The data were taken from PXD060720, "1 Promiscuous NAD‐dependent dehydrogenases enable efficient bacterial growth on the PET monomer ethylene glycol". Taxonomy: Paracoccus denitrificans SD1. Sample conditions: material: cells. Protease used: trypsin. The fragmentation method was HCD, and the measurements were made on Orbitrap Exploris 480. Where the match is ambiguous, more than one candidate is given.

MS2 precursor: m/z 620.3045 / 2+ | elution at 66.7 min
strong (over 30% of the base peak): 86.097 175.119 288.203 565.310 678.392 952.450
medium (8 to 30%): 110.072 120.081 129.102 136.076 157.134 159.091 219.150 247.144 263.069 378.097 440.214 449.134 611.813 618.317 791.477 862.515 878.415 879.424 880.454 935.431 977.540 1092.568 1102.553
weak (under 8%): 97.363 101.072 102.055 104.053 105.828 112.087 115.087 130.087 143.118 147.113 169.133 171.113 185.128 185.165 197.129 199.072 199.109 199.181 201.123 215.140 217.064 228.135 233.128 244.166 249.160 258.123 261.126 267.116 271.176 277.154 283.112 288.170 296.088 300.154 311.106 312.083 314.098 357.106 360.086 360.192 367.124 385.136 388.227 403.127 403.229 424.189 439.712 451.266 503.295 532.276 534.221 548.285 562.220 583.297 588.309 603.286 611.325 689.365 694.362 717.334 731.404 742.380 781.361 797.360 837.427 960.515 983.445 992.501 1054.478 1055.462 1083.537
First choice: M(ox)DDALINYLR - 0.99
PTMs: oxidation on M1
Chemical formula: C53H86N14O18S
Theoretical neutral mass: 1238.5965 Da
Precursor error: -1.7 ppm
Matched intensity: 57%
Bonds covered: 9 of 9
Protein match: Cell shape-determining protein MreB (mreB, A1B9A4)
Species: Paracoccus denitrificans
Measured neutral mass: 1238.594 Da
Order not fixed by the main ion series: none
Assignments:
175.119  y_1
288.203  y_2
451.266  y_3
565.310  y_4
678.392  y_5
791.477  y_6
862.515  y_7
977.540  y_8
1092.568  y_9
263.069  b_2
378.097  b_3
449.134  b_4
562.220  b_5
271.176  y_2-17
548.285  y_4-17
960.515  y_8-17
199.072  b_2-64
314.098  b_3-64
360.086  b_3-18
385.136  b_4-64
534.221  a_5
588.309  precursor-64^2
157.134  internal AL-28
185.128  internal AL
228.135  internal IN
249.160  internal YL-28
277.154  internal YL
300.154  internal DAL
86.097  imm(L/I)
104.053  imm(M)
112.087  imm(R-17)
136.076  imm(Y)
Probable co-eluting peptide: RFGFSLEDIR (2+), giving y_3 403.229, y_4 532.276, b_7 837.427, b_8 952.450